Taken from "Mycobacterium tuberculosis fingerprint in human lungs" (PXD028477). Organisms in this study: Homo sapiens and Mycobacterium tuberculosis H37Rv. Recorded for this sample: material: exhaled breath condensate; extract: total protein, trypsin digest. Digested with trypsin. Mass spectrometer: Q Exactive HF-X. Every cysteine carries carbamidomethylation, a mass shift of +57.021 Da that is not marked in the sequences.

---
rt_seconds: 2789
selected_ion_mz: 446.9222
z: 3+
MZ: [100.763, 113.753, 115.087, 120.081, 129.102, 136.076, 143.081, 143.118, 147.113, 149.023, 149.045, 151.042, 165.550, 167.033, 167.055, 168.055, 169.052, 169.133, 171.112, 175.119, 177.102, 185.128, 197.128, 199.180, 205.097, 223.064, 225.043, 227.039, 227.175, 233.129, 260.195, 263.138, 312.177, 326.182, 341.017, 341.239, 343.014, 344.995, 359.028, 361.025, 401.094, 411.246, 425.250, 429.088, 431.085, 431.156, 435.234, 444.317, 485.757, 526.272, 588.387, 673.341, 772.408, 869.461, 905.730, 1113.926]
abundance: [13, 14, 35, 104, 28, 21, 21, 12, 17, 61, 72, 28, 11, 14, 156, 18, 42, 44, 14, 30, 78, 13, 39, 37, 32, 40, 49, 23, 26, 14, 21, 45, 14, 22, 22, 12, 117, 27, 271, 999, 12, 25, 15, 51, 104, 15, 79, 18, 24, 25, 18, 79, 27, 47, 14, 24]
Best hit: AAILTPVFDVHR (confident)
Elemental formula: C62H99N17O16 | Monoisotopic mass: 1337.7456 Da | Bond coverage: 9 of 11 | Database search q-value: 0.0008 | Source protein: NAD-specific glutamate dehydrogenase (gdh, O53203) | Precursor neutral mass: 1337.745 Da
Ion assignments:
175.119,y1
312.177,y2
411.246,y3
526.272,y4
673.341,y5
772.408,y6
869.461,y7
435.234,y7^2
485.757,y8^2
143.081,b2
115.087,a2
120.081,F immonium